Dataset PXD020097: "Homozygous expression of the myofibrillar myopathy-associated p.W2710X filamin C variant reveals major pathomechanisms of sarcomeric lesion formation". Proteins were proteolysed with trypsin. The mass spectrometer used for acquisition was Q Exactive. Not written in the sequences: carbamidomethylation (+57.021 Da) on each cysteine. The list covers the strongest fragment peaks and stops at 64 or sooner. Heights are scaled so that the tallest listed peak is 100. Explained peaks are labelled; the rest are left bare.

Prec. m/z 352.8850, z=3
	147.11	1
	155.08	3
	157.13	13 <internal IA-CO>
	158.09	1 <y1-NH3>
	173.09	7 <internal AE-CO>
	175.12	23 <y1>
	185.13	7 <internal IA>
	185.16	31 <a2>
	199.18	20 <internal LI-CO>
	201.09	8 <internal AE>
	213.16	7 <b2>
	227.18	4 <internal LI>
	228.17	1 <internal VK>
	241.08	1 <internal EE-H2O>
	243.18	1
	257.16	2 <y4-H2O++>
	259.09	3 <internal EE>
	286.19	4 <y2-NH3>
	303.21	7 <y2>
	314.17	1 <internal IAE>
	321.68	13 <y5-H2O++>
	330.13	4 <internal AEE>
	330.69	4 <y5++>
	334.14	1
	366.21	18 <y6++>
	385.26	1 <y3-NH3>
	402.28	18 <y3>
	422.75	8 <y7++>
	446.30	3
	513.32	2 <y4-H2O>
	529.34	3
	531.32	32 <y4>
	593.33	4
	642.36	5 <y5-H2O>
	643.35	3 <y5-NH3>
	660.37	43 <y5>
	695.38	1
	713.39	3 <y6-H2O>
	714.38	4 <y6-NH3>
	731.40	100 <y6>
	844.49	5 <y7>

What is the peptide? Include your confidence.
VLIAEEVKR
Posterior probability: 99%

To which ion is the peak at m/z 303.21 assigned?
You are looking at y2 at m/z 303.21, which corresponds to the last 2 residues (KR), charge 1+.

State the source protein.
Titin (Ttn, A2ASS6), residues 34791 to 34799.

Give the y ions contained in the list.
y1, y2, y3, y4, y5, y6 and y7.

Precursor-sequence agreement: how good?
The error is -0.7 ppm, given a calculated m/z of 352.8852.